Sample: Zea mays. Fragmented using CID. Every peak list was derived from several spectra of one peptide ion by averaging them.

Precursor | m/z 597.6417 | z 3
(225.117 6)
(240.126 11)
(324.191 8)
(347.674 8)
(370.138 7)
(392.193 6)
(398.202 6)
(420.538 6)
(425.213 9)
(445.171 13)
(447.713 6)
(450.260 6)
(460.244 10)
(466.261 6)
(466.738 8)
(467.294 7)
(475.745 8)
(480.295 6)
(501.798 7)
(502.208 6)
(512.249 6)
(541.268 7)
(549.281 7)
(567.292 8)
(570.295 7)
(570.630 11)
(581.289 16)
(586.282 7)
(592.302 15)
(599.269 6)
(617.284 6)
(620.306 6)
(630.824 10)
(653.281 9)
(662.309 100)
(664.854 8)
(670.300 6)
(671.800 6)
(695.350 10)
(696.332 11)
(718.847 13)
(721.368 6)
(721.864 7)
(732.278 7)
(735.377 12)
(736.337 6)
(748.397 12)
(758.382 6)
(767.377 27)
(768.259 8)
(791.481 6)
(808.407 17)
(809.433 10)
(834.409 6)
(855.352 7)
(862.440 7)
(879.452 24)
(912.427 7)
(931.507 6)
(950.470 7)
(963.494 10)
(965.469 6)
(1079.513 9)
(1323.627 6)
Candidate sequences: {"EKPLPM[Oxidation]EAALNDYKR": 0.99}
Chemical formula: C78H127N21O25S
Calculated mass: 1789.9033 Da
Taxon: Zea mays
Order taken from the database: E1-K2, P5-M6, Y13-R15
Explained peaks: 225.117 y3-NH3^2, 240.126 b2-H2O, 347.674 b6-H2O^2, 445.171 int(PM[Oxidation]EA), 447.713 b8-H2O^2, 450.260 b4-H2O, 466.261 y3, 466.738 y8-H2O^2, 475.745 y8^2, 581.289 y4, 653.281 y11-H2O^2, 662.309 y11^2, 695.350 y5, 718.847 y12^2, 735.377 y13-CH4SO^2, 736.337 b13-NH3^2, 758.382 y13-H2O^2, 767.377 y13^2, 808.407 y6, 862.440 y7-NH3, 879.452 y7, 912.427 b8, 950.470 y8, 965.469 b9-H2O, 1079.513 y9, 1323.627 y11